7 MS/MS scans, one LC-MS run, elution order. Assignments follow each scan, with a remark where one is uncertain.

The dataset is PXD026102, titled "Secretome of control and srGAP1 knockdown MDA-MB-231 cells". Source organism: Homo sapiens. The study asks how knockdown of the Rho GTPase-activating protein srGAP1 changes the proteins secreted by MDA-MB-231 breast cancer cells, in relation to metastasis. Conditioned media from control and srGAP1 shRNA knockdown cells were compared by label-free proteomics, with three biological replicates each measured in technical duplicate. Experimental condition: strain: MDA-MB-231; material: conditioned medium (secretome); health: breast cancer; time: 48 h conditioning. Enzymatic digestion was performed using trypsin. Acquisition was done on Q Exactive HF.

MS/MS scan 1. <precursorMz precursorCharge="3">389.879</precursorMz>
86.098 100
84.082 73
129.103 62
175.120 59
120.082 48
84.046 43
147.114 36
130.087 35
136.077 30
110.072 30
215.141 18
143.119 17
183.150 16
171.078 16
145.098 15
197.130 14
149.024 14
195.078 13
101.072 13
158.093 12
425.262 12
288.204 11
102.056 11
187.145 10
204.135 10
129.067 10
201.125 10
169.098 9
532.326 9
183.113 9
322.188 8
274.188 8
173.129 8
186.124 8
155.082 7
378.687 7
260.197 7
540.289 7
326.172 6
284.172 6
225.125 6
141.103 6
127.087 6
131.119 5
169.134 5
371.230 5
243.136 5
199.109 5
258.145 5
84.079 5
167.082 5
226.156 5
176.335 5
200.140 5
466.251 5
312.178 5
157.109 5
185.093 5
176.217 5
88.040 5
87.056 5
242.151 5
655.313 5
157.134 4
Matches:
- LQAVTDDHIR (95%)
Fragment annotation: immonium Q-NH3 (84.046); immonium L/I (86.098); immonium D (88.040); immonium Q (101.072); immonium H (110.072); y1-H2O (157.109); y1-NH3 (158.093); y1 (175.120); b2-NH3 (225.125); b2 (242.151); y2 (288.204); y6^2+ (378.687); y3 (425.262); y4 (540.289); y5 (655.313)

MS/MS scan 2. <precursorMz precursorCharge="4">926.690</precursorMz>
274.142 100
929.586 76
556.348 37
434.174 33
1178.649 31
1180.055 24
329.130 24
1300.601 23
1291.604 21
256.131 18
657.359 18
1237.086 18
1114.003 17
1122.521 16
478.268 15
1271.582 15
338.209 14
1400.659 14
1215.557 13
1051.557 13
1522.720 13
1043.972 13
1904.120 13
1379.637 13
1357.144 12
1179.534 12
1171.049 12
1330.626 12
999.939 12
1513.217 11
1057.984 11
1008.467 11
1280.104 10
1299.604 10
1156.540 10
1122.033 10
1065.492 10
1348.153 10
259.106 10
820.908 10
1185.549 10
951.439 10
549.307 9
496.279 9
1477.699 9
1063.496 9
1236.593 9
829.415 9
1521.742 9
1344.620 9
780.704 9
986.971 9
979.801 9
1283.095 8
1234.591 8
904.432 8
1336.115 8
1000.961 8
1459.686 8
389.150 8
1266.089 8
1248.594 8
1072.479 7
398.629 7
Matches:
- EILGTAQSVGC(+57.02)NVDGRHPHDIIDDINSGAVEC(+57.02)PAS (60%)
Fragment annotation: y3-H2O (256.131); internal NSG (259.106); y3 (274.142); internal C(+57.02)PA (329.130); b3-H2O (338.209); internal VEC(+57.02) (389.150); y4 (434.174); b5-H2O (496.279); b16-NH3^2+ (820.908); b16^2+ (829.415); b20-H2O^2+ (1063.496); b20^2+ (1072.479); y21-NH3^2+ (1122.033); y22-NH3^2+ (1179.534); b23-NH3^2+ (1234.591); b24-H2O^2+ (1291.604); b24^2+ (1300.601); b25-H2O^2+ (1348.153); b25^2+ (1357.144); b28-NH3^2+ (1477.699); b29-NH3^2+ (1513.217); b29^2+ (1521.742)

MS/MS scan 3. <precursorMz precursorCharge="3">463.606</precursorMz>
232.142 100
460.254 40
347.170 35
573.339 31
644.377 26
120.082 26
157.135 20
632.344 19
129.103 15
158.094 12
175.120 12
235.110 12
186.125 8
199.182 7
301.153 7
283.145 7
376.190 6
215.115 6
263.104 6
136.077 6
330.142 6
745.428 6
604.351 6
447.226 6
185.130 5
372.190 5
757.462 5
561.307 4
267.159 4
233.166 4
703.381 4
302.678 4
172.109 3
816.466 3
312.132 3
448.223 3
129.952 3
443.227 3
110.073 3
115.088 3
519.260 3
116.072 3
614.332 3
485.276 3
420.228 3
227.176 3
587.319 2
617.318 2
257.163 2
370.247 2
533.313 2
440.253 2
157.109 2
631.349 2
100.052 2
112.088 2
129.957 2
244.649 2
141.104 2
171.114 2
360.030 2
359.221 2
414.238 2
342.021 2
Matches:
- GKDFLALALLDGR (99%)
Fragment annotation: immonium R-NH3 (112.088); immonium F (120.082); y1-H2O (157.109); internal LA-CO (157.135); y1-NH3 (158.094); y1 (175.120); internal LA (185.130); b2 (186.125); internal LL-CO (199.182); y2-NH3 (215.115); internal LL (227.176); y2 (232.142); internal DF-CO (235.110); internal DF (263.104); b3-H2O (283.145); b3 (301.153); y3-NH3 (330.142); y3 (347.170); internal DFL (376.190); a4 (420.228); y4-NH3 (443.227); internal DFLA (447.226); b4 (448.223); y4 (460.254); a5 (533.313); b5 (561.307); y5 (573.339); a6 (604.351); b6-H2O (614.332); b6 (632.344); y6 (644.377); b7 (745.428); y7 (757.462); b8 (816.466)

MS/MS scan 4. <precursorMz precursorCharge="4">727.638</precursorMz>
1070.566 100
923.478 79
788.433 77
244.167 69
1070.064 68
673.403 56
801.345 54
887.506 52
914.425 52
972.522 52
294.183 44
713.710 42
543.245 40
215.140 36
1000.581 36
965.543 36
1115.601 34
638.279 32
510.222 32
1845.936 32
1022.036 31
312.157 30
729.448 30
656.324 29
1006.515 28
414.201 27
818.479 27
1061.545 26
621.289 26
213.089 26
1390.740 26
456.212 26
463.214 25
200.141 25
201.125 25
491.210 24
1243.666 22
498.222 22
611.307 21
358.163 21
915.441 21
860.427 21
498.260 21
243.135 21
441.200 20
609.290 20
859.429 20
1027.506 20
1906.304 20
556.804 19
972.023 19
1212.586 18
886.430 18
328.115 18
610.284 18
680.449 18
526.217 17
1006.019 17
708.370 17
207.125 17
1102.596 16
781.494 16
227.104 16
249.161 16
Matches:
- IEDANLIPPVPDDKFQDLVDAVRAEK (99%)
Fragment annotation: a2 (215.140); b2 (243.135); internal PPV (294.183); internal VPD (312.157); internal PDD (328.115); b3 (358.163); internal DANL (414.201); internal PDDK (456.212); b5-NH3 (526.217); b5 (543.245); internal PPVPDD (621.289); b6 (656.324); y6 (673.403); y19^3+ (713.710); y7 (788.433); y8 (887.506); y16^2+ (923.478); y9 (1000.581); y19-NH3^2+ (1061.545); y19^2+ (1070.064); y19^2+ iso1 (1070.566); y10 (1115.601); y11 (1243.666); y12 (1390.740); y16 (1845.936)

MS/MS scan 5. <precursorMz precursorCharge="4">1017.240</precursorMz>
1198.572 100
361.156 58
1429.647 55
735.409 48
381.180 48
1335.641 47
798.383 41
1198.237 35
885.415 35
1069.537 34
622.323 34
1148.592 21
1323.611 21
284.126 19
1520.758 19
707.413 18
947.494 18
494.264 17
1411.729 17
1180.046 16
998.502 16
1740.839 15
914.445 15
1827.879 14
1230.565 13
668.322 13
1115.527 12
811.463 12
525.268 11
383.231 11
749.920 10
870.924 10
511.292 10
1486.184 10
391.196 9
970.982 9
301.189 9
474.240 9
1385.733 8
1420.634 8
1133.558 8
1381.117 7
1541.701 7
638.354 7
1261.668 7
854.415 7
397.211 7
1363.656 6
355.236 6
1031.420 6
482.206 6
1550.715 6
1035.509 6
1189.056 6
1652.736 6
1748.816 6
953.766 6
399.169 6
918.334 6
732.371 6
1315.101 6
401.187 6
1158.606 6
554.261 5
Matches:
- TVC(+57.02)LPPADLQLPDWTEC(+57.02)ELSGYGKHEALSPFYSER (99%)
Fragment annotation: internal PAD (284.126); internal LQL (355.236); b3 (361.156); internal PPAD (381.180); y3 (391.196); internal PADL (397.211); internal PDW (399.169); b4 (474.240); internal PPADL (494.264); internal PADLQ (525.268); y4 (554.261); internal PPADLQ (622.323); internal PADLQL (638.354); y11^2+ (668.322); y12^2+ (732.371); y6 (798.383); b8 (854.415); y15^2+ (870.924); y7 (885.415); y16^2+ (914.445); y17^2+ (970.982); y8 (998.502); y18^2+ (1035.509); y9 (1069.537); y19^2+ (1115.527); y20^2+ (1180.046); y31^3+ (1198.237); y10 (1198.572); y21^2+ (1230.565); y22-NH3^2+ (1315.101); y22^2+ (1323.611); y11 (1335.641); y23^2+ (1381.117); y24-H2O^2+ (1420.634); y24^2+ (1429.647); y25^2+ (1486.184); y13 (1520.758); y26-NH3^2+ (1541.701); y15 (1740.839); y16 (1827.879)

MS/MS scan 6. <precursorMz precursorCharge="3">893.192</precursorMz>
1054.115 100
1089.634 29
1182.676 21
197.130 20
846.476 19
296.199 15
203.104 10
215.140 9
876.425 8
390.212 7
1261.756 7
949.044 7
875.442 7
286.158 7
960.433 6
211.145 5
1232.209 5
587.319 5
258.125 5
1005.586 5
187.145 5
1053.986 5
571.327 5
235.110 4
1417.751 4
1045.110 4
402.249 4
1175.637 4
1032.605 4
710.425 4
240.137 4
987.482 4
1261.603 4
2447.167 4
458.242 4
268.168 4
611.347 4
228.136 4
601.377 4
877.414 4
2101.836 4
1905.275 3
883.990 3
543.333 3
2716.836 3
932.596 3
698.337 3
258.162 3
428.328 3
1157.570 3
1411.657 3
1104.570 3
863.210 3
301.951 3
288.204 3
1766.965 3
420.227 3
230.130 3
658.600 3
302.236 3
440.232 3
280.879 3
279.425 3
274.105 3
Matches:
- LTVWAPLLPLRIELTDTTLEQVR (90%)
Fragment annotation: a2 (187.145); b2-H2O (197.130); internal TT (203.104); internal PL (211.145); b2 (215.140); internal QV (228.136); internal WA-CO (230.130); internal WA (258.125); internal VW-CO (258.162); internal VW (286.158); b3-H2O (296.199); y3 (402.249); internal TVWA (458.242); a5 (543.333); b5 (571.327); y7 (846.476); y15-NH3^2+ (883.990); y16^2+ (949.044); y17^2+ (1005.586); y18-H2O^2+ (1045.110); y18^2+ (1054.115); y19^2+ (1089.634); y10 (1175.637); y20^2+ (1182.676); y21^2+ (1232.209); y12 (1417.751); y15-NH3 (1766.965)

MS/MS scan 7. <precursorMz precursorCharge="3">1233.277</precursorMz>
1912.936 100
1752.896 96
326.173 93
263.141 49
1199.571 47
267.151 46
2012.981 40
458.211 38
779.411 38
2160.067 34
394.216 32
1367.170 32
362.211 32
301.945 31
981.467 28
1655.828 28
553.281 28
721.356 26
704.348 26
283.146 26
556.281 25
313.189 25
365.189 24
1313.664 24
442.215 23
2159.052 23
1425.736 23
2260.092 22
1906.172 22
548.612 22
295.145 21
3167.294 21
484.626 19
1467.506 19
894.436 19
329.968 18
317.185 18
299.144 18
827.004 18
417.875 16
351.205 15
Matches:
- YVVFFFYPLDFTFVC(+57.02)PTEIIAFSDRAEEFK (90%)
Fragment annotation: b2 (263.141); internal PLD (326.173); b3 (362.211); internal VFF (394.216); internal FFF (442.215); internal FFY (458.211); internal PLDFTF (721.356); y6 (779.411); y7 (894.436); y8 (981.467); y10 (1199.571); y12 (1425.736); y14 (1655.828); y15 (1752.896); y16 (1912.936); y18 (2159.052); y18 iso1 (2160.067); y19 (2260.092)